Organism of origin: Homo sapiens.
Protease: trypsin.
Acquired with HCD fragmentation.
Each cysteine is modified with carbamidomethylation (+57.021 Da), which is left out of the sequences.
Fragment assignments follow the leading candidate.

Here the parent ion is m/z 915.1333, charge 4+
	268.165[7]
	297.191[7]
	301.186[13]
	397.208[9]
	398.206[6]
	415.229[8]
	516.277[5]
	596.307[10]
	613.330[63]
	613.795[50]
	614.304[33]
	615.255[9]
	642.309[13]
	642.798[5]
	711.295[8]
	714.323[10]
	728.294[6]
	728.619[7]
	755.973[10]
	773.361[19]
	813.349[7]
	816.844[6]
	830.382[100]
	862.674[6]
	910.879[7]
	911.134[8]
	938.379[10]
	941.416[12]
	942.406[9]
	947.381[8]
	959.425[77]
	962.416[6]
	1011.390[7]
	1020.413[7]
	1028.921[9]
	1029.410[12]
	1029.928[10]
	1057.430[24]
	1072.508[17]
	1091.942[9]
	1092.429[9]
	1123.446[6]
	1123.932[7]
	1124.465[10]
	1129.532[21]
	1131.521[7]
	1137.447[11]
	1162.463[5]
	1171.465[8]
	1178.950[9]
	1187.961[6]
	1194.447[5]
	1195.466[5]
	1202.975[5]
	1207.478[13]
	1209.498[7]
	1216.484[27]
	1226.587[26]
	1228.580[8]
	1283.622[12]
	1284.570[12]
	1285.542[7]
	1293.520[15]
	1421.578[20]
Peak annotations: 301.186 is y3 +GPK, 415.229 is y4 +N, 516.277 is y5 +T, 613.330 is y6 +P, 773.361 is y7 +C, 830.382 is y8 +G, 959.425 is y9 +E, 1072.508 is y10 +L, 1129.532 is y11 +G, 1226.587 is y12 +P, 613.795 is y12^2, 1283.622 is y13 +G, 642.309 is y13^2, 615.255 is b6, 714.323 is b7 +V, 1421.578 is b12, 711.295 is b12^2, 816.844 is b14^2 +PN, 947.381 is b16^2 +CT, 1028.921 is b17^2 +Y, 1057.430 is b18^2 +G, 1137.447 is b19^2 +C, 1187.961 is b20^2 +T, 1216.484 is b21^2 +G, 1293.520 is b23^2 +PG, 862.674 is b23^3, 398.206 is y4-NH3, 596.307 is y6-NH3, 813.349 is y8-NH3, 941.416 is y9-H2O, 942.406 is y9-NH3, 938.379 is b16-H2O^2, 1020.413 is b17-NH3^2, 1178.950 is b20-H2O^2, 1207.478 is b21-H2O^2, 910.879 is prec-NH3^4, 268.165 is int PGL, 397.208 is int PGLE, 911.134 is prec-NH3^4 13C
Interpretation: YADAGHVCHLCHPNCTYGCTGPGLEGCPTNGPK
Certainty: almost certain
Calculated monoisotopic mass: 3656.5112 Da
Cleavages seen: 19 of 32
From protein: Epidermal growth factor receptor (EGFR, P00533)
Organism: Homo sapiens